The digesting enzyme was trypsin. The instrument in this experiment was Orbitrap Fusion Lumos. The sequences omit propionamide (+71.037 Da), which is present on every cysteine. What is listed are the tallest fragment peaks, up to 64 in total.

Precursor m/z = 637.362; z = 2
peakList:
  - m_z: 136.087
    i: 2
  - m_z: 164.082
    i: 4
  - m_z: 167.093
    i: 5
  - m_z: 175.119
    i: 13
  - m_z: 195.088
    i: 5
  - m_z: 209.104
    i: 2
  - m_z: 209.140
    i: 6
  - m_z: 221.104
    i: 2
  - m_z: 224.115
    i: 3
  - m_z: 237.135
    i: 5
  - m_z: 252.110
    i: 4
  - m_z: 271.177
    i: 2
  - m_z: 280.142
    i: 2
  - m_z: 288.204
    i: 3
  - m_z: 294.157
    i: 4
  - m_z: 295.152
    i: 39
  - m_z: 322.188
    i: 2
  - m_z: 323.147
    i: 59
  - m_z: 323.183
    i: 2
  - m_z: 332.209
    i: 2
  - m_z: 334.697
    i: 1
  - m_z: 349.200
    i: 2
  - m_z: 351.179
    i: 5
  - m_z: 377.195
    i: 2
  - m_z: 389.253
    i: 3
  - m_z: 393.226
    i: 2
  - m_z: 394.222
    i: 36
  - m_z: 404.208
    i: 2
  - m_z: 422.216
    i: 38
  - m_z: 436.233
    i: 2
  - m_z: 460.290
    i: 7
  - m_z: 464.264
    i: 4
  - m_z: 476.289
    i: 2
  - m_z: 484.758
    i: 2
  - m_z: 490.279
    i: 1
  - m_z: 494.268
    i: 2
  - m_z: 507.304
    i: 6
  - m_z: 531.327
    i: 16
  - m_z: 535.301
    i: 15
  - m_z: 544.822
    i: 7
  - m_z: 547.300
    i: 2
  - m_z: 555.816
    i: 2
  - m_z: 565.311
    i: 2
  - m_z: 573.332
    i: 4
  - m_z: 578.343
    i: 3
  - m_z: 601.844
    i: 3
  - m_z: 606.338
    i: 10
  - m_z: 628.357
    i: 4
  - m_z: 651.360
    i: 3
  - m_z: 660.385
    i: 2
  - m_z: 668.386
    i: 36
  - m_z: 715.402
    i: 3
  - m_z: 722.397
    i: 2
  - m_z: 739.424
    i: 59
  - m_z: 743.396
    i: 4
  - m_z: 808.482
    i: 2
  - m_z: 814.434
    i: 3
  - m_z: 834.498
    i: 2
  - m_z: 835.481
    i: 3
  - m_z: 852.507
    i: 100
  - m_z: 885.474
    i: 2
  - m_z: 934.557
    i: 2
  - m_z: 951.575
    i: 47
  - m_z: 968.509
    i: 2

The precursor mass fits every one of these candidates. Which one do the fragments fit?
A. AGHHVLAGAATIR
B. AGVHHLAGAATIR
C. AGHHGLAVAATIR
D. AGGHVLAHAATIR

Select D (AGGHVLAHAATIR).

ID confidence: firm
Fragment ions:
175.119,y1
288.204,y2
389.253,y3
460.290,y4
531.327,y5
668.386,y6
334.697,y6 2+
739.424,y7
852.507,y8
951.575,y9
476.289,y9 2+
544.822,y10 2+
573.332,y11 2+
601.844,y12 2+
323.147,b4
422.216,b5
535.301,b6
606.338,b7
743.396,b8
814.434,b9
885.474,b10
271.177,y2-NH3
651.360,y6-NH3
722.397,y7-NH3
834.498,y8-H2O
835.481,y8-NH3
934.557,y9-NH3
404.208,b5-H2O
968.509,b11-H2O
484.758,b11-H2O 2+
295.152,a4
394.222,a5
507.304,a6
578.343,a7
715.402,a8
628.357,p-H2O 2+
167.093,internal GH-CO
195.088,internal GH
209.104,internal AH
209.140,internal HV-CO
237.135,internal HV
252.110,internal GGH
280.142,internal AHA
294.157,internal GHV
322.188,internal LAH
351.179,internal GGHV
393.226,internal LAHA